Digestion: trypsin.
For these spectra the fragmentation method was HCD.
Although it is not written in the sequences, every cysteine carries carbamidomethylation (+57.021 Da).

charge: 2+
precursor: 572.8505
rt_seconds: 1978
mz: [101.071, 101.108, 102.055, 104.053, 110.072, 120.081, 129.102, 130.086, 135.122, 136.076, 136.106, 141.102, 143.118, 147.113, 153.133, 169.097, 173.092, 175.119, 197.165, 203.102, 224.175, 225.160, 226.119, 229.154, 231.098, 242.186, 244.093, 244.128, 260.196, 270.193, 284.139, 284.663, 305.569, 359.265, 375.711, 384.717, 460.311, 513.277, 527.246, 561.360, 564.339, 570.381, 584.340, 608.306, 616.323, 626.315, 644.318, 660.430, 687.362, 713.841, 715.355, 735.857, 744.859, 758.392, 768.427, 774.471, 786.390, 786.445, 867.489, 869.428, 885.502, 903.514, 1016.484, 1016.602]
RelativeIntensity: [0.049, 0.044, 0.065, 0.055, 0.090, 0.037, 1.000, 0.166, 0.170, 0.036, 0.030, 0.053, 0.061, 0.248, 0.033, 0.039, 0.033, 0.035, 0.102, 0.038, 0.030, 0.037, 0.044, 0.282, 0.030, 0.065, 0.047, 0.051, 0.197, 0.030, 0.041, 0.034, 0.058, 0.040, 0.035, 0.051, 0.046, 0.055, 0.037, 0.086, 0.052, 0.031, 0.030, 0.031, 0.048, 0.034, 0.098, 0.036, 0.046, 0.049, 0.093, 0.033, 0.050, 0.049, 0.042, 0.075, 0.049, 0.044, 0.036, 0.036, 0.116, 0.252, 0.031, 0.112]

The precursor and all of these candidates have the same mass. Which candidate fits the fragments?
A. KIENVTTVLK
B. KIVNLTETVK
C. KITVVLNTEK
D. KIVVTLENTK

Option: A; peptide: KIENVTTVLK.

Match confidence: confident
Annotation: 101.108 = a1+, 102.055 = imm. E, 129.102 = y1-H2O+, 130.086 = y1-NH3+, 147.113 = y1+, 224.175 = b2-H2O+, 225.160 = b2-NH3+, 242.186 = b2+, 260.196 = y2+, 359.265 = y3+, 384.717 = b7-H2O++, 460.311 = y4+, 561.360 = y5+, 564.339 = precursor-NH3++, 584.340 = b5+, 660.430 = y6+, 768.427 = b7-H2O+, 774.471 = y7+, 867.489 = b8-H2O+, 885.502 = b8+, 903.514 = y8+, 1016.602 = y9+